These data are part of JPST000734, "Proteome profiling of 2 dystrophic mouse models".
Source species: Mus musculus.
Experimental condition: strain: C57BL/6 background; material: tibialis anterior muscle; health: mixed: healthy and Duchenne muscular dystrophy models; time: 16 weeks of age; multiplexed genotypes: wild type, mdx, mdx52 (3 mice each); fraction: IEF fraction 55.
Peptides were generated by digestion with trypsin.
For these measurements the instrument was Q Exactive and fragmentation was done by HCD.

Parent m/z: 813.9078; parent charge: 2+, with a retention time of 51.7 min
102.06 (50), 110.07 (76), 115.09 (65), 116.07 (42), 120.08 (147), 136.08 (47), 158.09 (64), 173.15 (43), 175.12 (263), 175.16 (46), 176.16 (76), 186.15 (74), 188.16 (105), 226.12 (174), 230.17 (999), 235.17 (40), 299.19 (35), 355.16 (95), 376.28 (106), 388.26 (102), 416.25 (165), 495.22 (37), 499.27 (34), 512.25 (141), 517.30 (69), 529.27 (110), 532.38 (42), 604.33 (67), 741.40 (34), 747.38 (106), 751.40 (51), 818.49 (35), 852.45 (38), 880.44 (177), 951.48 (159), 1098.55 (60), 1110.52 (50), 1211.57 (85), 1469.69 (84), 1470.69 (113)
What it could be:
1. [+229.1629]-WTSFEAFPQER | 99%
Mods: a TMT 6/10/11-plex tag on the N-terminus
Formula: C73[13C]4H108N17[15N]O21
Monoisotopic mass: 1625.8041 Da
Mass error: -1.9 ppm
Protein: Kelch-like protein 40 (Klhl40, Q9D783)
Protein positions: 537-547
Organism: Mus musculus
Measured neutral mass: 1625.801 Da
Order not fixed by the main ion series: P8-E10
Peak identities: [(175.12, "y1"), (529.27, "y4"), (747.38, "y6"), (512.25, "y8(2+)"), (1110.52, "y9"), (1211.57, "y10"), (416.25, "b1"), (517.30, "b2"), (604.33, "b3"), (751.40, "b4"), (880.44, "b5"), (951.48, "b6"), (1098.55, "b7"), (158.09, "y1-NH3"), (388.26, "a1"), (852.45, "a5"), (226.12, "PQ internal"), (355.16, "PQE internal"), (102.06, "imm E"), (120.08, "imm F"), (230.17, "intact tag")]